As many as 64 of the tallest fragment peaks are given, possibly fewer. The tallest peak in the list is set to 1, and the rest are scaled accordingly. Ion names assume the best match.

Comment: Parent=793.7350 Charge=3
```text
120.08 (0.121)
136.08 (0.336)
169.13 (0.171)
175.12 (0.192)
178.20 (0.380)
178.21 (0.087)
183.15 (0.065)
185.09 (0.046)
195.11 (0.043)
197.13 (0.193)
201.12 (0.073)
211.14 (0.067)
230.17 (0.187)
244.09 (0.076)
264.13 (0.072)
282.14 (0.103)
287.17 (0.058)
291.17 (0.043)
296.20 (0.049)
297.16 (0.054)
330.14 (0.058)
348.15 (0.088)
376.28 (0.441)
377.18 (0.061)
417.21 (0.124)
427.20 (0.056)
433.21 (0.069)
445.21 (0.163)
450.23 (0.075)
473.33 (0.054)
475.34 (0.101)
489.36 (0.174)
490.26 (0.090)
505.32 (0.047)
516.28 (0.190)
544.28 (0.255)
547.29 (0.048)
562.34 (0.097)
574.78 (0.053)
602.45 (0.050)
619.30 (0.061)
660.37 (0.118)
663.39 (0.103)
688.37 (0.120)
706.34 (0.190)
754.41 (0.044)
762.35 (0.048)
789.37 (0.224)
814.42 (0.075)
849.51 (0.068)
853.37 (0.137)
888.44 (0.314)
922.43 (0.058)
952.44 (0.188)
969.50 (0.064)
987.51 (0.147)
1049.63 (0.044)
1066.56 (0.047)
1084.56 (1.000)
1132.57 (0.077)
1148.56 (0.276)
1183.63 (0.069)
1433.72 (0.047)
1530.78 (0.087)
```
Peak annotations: y1+ at 175.12, y3+ at 377.18, y4+ at 490.26, y5+ at 619.30, y6+ at 706.34, y7+ at 853.37, y8+ at 952.44, y10+ at 1148.56, y10++ at 574.78, b7+ at 688.37, b10+ at 969.50, b11+ at 1132.57, y8-CH4SO+ at 888.44, y9-CH4SO+ at 987.51, y10-CH4SO+ at 1084.56, y11-CH4SO+ at 1183.63, y13-CH4SO+ at 1433.72, y14-CH4SO+ at 1530.78, y14-NH3++ at 789.37, a7+ at 660.37, PPS-H2O internal at 264.13, PPS internal at 282.14, VPV internal at 296.20, PSY-H2O internal at 330.14, PSY internal at 348.15, VVM(+15.99)S internal at 433.21, PPSY internal at 445.21, PPSYV internal at 544.28, immonium Y at 136.08
Likeliest peptide: YSGGLPLPPSYVPVVM(+15.99)SELSDR
Confidence: 99%
PTMs: oxidation on M16 | Calculated monoisotopic mass: 2378.1828 Da | Precursor error: +0.2 ppm | Share of listed intensity explained: 57% | Bond coverage: 11 of 21 | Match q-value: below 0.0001 | Protein: UDP-glucuronosyltransferase (Ugt2b34, Q8K154) | Protein positions: 186-207 | Organism: Mus musculus | Measured neutral mass: 2378.183 Da | Residues the ladder does not order: Y1-L7, P8-S10, P13-V14, S20-D21

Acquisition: Biological source: Mus musculus. Conditions of this sample: run type: fraction series; material: liver; genotype: Hlcs floxed; time: 24 h fasted; tmt mix: eGFP-injected control and iCre-injected Hlcs liver knockout; fraction: 14. The digesting enzyme was trypsin. Fragment spectra were generated by HCD and measured on Orbitrap Fusion Lumos.